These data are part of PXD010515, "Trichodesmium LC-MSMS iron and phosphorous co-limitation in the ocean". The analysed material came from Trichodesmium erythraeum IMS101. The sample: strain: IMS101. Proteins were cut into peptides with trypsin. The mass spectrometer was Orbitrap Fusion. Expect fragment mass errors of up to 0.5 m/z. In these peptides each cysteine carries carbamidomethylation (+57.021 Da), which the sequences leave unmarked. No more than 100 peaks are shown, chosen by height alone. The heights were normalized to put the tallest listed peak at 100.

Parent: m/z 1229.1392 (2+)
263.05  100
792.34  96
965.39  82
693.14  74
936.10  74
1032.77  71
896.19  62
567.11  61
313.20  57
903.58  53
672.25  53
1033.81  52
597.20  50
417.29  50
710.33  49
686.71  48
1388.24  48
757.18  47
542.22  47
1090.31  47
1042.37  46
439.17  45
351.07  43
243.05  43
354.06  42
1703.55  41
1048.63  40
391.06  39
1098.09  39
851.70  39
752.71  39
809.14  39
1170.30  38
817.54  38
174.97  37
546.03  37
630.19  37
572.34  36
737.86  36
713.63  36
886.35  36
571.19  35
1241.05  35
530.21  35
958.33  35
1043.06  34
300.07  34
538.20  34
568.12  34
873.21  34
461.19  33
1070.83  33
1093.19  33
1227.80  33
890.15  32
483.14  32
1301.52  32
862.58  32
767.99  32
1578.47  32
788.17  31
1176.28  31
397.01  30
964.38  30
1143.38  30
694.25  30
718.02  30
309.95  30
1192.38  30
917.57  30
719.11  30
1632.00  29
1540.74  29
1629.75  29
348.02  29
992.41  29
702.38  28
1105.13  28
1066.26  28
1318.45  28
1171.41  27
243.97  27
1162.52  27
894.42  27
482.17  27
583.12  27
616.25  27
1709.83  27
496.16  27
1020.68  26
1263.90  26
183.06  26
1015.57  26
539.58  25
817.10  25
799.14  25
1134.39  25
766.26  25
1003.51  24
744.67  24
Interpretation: ELGDLGGIGQVLNNIGDVYINQR
Match confidence: 0.99
Close rivals: nothing close
Chemical formula: C106H173N31O36; Calculated monoisotopic mass: 2456.2660 Da; Precursor mass error: -0.9 ppm; Taxon: Trichodesmium erythraeum; Observed mass: 2456.264 Da; Residues whose order the peaks leave open: E1-L2, D4-L5, G6-I15, G16-D17, N21-Q22
Ion assignments: y1 174.97, b2 243.05, b3 300.07, b4-H2O 397.01, y3 417.29, y4 530.21, b6-H2O 567.11, y5 693.14, y5 M+1 694.25, y6 792.34, y8 964.38, y18(2+) 965.39, b12-H2O 1134.39